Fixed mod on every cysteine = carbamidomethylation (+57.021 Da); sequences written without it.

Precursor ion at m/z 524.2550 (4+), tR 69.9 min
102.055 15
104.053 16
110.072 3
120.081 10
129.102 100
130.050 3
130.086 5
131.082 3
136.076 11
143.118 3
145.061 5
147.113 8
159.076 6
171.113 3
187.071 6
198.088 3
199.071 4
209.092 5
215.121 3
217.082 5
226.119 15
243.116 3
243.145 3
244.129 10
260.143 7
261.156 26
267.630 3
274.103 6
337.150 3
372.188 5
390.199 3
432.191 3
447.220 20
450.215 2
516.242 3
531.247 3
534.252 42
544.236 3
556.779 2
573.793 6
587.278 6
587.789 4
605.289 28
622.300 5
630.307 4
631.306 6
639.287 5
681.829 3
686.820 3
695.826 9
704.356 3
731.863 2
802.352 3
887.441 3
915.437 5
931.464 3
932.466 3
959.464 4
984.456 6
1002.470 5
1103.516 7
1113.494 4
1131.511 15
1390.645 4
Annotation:
- 147.113: y1
- 261.156: y2
- 131.082: y2 2+
- 390.199: y3
- 447.220: y4
- 534.252: y5
- 267.630: y5 2+
- 605.289: y6
- 704.356: y7
- 260.143: b2
- 432.191: b4
- 531.247: b8 2+
- 587.789: b9 2+
- 631.306: b10 2+
- 1390.645: b11
- 695.826: b11 2+
- 129.102: y1-H2O
- 130.086: y1-NH3
- 243.145: y2-H2O
- 244.129: y2-NH3
- 372.188: y3-H2O
- 516.242: y5-H2O
- 587.278: y6-H2O
- 243.116: b2-NH3
- 622.300: b10-H2O 2+
- 686.820: b11-H2O 2+
- 143.118: int. VA-CO
- 145.061: int. SG
- 159.076: int. AS
- 171.113: int. VA
- 187.071: int. GE
- 199.071: int. SE-H2O
- 217.082: int. SE
- 274.103: int. SGE
- 630.307: int. YFRY
- 102.055: imm E
- 104.053: imm M
- 120.081: imm F
- 136.076: imm Y
Suggested sequence: MKGDYFRYLSEVASGENK
Conf.: secure
Modifications: none | Elemental formula: C92H140N24O30S | Calculated monoisotopic mass: 2092.9888 Da | Share of listed intensity explained: 78% | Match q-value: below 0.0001 | From protein: 14-3-3 protein beta/alpha (Ywhab, Q9CQV8) | Position in protein: 123-140 | Taxon: Mus musculus

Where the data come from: Sample organism: Mus musculus. Experimental condition: fraction: SAX fraction pH 3. Proteins were subjected to digestion with trypsin. These are HCD spectra.